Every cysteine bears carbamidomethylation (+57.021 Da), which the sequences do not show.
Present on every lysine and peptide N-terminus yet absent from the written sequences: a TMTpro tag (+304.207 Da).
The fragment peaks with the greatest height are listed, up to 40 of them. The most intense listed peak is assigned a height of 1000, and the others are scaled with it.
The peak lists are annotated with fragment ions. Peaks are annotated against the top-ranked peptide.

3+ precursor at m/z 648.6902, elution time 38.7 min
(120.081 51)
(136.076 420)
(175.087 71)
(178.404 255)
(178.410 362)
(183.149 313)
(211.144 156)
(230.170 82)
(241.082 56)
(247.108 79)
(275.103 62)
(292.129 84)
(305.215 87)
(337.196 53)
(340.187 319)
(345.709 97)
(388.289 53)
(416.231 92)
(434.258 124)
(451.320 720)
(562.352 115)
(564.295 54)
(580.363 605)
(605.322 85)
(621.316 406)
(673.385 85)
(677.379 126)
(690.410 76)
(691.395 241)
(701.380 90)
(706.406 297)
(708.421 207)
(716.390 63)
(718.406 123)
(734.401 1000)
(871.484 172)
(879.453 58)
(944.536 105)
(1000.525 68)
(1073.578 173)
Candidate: unidentified

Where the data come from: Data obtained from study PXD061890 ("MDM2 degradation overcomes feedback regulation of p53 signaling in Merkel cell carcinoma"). Sample organism: Homo sapiens. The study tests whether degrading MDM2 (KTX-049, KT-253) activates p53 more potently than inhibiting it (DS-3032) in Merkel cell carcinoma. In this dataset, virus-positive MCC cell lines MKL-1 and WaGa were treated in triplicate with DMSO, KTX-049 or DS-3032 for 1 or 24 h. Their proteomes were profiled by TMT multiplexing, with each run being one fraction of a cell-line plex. Digest: trypsin. The spectra come from Orbitrap Fusion Lumos, and fragmentation was by HCD.